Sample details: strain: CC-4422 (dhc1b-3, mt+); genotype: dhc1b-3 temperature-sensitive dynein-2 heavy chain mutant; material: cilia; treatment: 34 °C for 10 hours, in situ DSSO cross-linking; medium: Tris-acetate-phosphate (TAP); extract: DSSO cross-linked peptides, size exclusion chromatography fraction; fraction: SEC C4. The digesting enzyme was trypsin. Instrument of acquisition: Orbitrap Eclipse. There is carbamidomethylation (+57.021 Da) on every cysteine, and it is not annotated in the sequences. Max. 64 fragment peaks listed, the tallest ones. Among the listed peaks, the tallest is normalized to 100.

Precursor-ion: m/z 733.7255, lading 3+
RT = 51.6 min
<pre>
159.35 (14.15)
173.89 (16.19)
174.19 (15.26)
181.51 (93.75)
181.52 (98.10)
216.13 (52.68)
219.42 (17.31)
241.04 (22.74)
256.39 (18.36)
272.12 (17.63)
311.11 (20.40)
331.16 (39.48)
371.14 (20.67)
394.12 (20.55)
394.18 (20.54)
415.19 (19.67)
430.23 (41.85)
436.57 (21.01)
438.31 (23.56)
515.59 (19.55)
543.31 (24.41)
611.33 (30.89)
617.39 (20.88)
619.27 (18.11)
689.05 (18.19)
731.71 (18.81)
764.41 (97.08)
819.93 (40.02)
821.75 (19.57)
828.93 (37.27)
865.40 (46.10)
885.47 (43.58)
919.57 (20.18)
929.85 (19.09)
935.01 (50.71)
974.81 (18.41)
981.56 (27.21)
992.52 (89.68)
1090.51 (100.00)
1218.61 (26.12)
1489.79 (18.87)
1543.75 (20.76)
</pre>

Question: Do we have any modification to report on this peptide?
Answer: No.

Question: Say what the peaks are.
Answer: 394.18 is y3 +SCK; 865.40 is y6 +WWV; 1090.51 is y8 +PQ; 1218.61 is y9 +K; 764.41 is y12 2+ +PVL; 828.93 is y13 2+ +E; 885.47 is y14 2+ +I; 935.01 is y15 2+ +V; 992.52 is y16 2+ +D; 216.13 is b2 +SK; 331.16 is b3 +D; 430.23 is b4 +V; 543.31 is b5 +I; 981.56 is b9; 819.93 is y13-H2O 2+; 438.31 is int. PVLK

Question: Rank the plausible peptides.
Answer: SKDVIEPVLKPQWWVSCK
How sure: 99%
Close rivals: none